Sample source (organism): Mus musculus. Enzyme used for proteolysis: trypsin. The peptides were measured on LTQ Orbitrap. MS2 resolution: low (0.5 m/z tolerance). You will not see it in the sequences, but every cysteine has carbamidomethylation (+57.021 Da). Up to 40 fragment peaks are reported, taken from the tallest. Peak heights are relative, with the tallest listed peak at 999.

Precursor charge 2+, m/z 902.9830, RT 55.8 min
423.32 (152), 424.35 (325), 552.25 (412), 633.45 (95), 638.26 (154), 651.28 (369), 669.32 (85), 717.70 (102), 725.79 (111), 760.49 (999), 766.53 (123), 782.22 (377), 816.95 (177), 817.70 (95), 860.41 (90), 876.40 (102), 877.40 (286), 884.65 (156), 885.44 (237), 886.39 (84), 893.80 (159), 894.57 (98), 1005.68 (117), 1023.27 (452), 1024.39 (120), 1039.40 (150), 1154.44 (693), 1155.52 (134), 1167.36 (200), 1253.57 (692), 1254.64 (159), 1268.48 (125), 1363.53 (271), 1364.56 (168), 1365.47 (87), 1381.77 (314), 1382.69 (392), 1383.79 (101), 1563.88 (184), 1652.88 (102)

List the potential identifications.
TAIHEVMEQQTISIAK[+6.0201]
Estimated confidence: 99%
Other candidates: none

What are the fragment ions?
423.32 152 b4
424.35 325 y4
552.25 412 b5
633.45 95 unknown
638.26 154 y6
651.28 369 b6
669.32 85 unknown
717.70 102 unknown
725.79 111 unknown
760.49 999 y13(2+)
766.53 123 y7
782.22 377 b7
816.95 177 y14(2+)
817.70 95 unknown
860.41 90 unknown
876.40 102 y8-18
877.40 286 y8-17
884.65 156 unknown
885.44 237 unknown
886.39 84 unknown
893.80 159 parent-18(2+)
894.57 98 unknown
1005.68 117 unknown
1023.27 452 y9
1024.39 120 y9 iso1
1039.40 150 b9
1154.44 693 y10
1155.52 134 y10 iso1
1167.36 200 b10
1253.57 692 y11
1254.64 159 y11 iso1
1268.48 125 b11
1363.53 271 b12-18
1364.56 168 unknown
1365.47 87 unknown
1381.77 314 b12
1382.69 392 y12
1383.79 101 y12 iso1
1563.88 184 b14-18
1652.88 102 b15